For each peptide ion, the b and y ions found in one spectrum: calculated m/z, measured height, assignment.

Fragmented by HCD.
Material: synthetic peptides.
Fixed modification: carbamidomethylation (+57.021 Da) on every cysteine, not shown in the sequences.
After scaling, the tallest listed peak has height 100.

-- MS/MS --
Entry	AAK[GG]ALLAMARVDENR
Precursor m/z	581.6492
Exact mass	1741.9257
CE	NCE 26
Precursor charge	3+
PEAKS
- [143.081, 4] b2
- [175.119, 1] y1
- [289.162, 5] y2
- [385.219, 29] b3
- [418.204, 3] y3
- [430.223, 1] y7^2
- [456.257, 7] b4
- [495.743, 3] y8^2
- [531.261, 14] y9^2
- [556.324, 1] b10^2
- [569.341, 4] b5
- [587.803, 18] y10^2
- [644.346, 37] y11^2
- [679.864, 100] y12^2
- [682.425, 2] b6
- [727.893, 2] b13^2
- [800.933, 28] y13^2
- [836.452, 5] y14^2

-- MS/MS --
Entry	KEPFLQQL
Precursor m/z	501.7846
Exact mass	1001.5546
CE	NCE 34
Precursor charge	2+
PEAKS
- [132.102, 57] y1
- [258.145, 41] b2
- [260.160, 39] y2
- [308.179, 10] b5^2
- [355.198, 7] b3
- [372.208, 15] b6^2
- [388.219, 8] y3
- [436.237, 3] b7^2
- [501.303, 5] y4
- [502.266, 100] b4
- [615.350, 82] b5
- [743.409, 34] b6
- [745.424, 10] y6
- [871.467, 11] b7

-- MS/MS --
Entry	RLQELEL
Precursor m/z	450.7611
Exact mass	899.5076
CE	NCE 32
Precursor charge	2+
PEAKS
- [132.102, 39] y1
- [261.145, 2] y2
- [264.150, 3] b4^2
- [270.192, 7] b2
- [398.251, 18] b3
- [527.294, 100] b4
- [640.378, 47] b5
- [769.420, 56] b6

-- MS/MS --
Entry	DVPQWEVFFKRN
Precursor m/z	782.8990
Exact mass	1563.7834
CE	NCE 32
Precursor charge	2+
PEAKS
- [215.103, 4] b2
- [289.162, 7] y2
- [312.155, 1] b3
- [417.257, 6] y3
- [440.214, 2] b4
- [563.296, 7] y8^2
- [564.325, 9] y4
- [626.293, 1] b5
- [627.325, 7] y9^2
- [675.851, 100] y10^2
- [711.394, 18] y5
- [725.385, 3] y11^2
- [810.462, 15] y6
- [939.505, 19] y7
- [1125.584, 31] y8
- [1253.643, 4] y9
- [1350.695, 4] y10

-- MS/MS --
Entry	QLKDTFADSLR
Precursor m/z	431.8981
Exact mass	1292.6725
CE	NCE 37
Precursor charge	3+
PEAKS
- [175.119, 55] y1
- [242.150, 4] b2
- [288.203, 13] y2
- [367.198, 2] b6^2
- [370.245, 2] b3
- [375.235, 100] y3
- [485.272, 2] b4
- [490.262, 86] y4
- [561.299, 79] y5
- [586.320, 4] b5
- [708.367, 8] y6
- [809.415, 4] y7
- [924.442, 6] y8

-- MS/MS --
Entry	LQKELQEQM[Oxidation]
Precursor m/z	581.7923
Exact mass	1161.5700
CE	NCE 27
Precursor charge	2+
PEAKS
- [166.053, 100] y1
- [242.150, 65] b2
- [294.112, 36] y2
- [370.245, 8] b3
- [423.154, 15] y3
- [435.240, 5] b7^2
- [499.287, 40] b4
- [525.250, 8] y8^2
- [551.213, 24] y4
- [612.372, 33] b5
- [664.297, 9] y5
- [740.430, 34] b6
- [793.340, 7] y6
- [869.473, 24] b7
- [921.435, 82] y7
- [997.531, 27] b8
- [1049.493, 8] y8

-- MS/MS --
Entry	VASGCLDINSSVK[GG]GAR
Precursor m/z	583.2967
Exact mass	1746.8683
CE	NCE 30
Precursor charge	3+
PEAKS
- [171.113, 85] b2
- [175.119, 15] y1
- [246.156, 4] y2
- [258.145, 8] b3
- [273.161, 7] y4^2
- [303.178, 65] y3
- [322.696, 5] y5^2
- [366.212, 7] y6^2
- [409.728, 11] y7^2
- [466.749, 8] y8^2
- [523.291, 11] y9^2
- [545.315, 58] y4
- [580.805, 7] y10^2
- [637.347, 28] y11^2
- [644.384, 33] y5
- [703.308, 27] b7
- [717.362, 18] y12^2
- [723.356, 6] b13^2
- [731.416, 43] y6
- [745.873, 20] y13^2
- [789.389, 43] y14^2
- [816.392, 15] b8
- [818.448, 68] y7
- [824.907, 23] y15^2
- [932.491, 100] y8
- [1045.575, 36] y9
- [1160.602, 39] y10
- [1273.686, 14] y11

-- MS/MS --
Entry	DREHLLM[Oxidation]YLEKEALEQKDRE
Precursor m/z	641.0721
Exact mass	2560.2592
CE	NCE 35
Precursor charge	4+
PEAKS
- [148.060, 66] y1
- [201.093, 7] b3^2
- [269.622, 28] b4^2
- [272.135, 4] b2
- [274.145, 2] y4^2
- [304.162, 28] y2
- [326.164, 68] b5^2
- [338.175, 8] y5^2
- [373.188, 2] y9^3
- [382.706, 47] b6^2
- [401.178, 6] b3
- [402.696, 3] y6^2
- [415.886, 1] y10^3
- [419.188, 23] y3
- [456.224, 74] b7^2
- [459.238, 6] y7^2
- [494.757, 9] y8^2
- [496.595, 4] y12^3
- [525.261, 2] b12^3
- [537.755, 21] b8^2
- [538.237, 100] b4
- [547.283, 29] y4
- [548.940, 5] b13^3
- [550.949, 4] y13^3
- [559.278, 8] y9^2
- [586.635, 2] b14^3
- [594.298, 8] b9^2
- [599.961, 3] y14^3
- [623.325, 38] y10^2
- [629.649, 3] b15^3
- [637.656, 3] y15^3
- [651.321, 45] b5
- [658.819, 8] b10^2
- [672.335, 4] b16^3
- [675.342, 36] y5
- [687.847, 25] y11^2
- [722.866, 3] b11^2
- [744.389, 19] y12^2
- [753.376, 4] b18^3
- [764.405, 17] b6
- [787.388, 7] b12^2
- [804.385, 33] y6
- [805.409, 13] b19^3
- [822.906, 6] b13^2
- [825.920, 23] y13^2
- [899.438, 13] y14^2
- [911.440, 5] b7
- [917.469, 12] y7
- [955.980, 4] y15^2
- [988.506, 15] y8
- [1117.548, 8] y9
- [1245.643, 3] y10

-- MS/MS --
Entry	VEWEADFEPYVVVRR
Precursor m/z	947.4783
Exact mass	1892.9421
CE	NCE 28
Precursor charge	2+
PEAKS
- [175.119, 14] y1
- [229.118, 4] b2
- [415.198, 4] b3
- [444.774, 9] y7^2
- [529.357, 2] y4
- [544.240, 5] b4
- [582.830, 100] y9^2
- [615.277, 4] b5
- [640.343, 7] y10^2
- [675.862, 26] y11^2
- [730.304, 8] b6
- [740.383, 4] y12^2
- [833.423, 63] y13^2
- [877.373, 3] b7
- [888.541, 27] y7
- [897.944, 4] y14^2
- [1006.415, 7] b8
- [1017.584, 3] y8
- [1164.652, 13] y9
- [1350.716, 3] y11
- [1719.838, 9] b14

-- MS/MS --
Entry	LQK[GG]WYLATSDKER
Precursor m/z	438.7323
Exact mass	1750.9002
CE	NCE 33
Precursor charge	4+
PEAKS
- [175.119, 19] y1
- [216.632, 3] y3^2
- [242.150, 27] b2
- [304.162, 11] y2
- [317.661, 21] y5^2
- [368.185, 60] y6^2
- [403.704, 84] y7^2
- [432.257, 38] y3
- [460.246, 61] y8^2
- [484.288, 16] b3
- [541.777, 25] y9^2
- [547.283, 34] y4
- [603.319, 4] b9^2
- [634.315, 84] y5
- [634.817, 3] y10^2
- [670.367, 12] b4
- [735.363, 100] y6
- [806.400, 100] y7
- [833.430, 5] b5
- [919.484, 23] y8
- [1082.548, 7] y9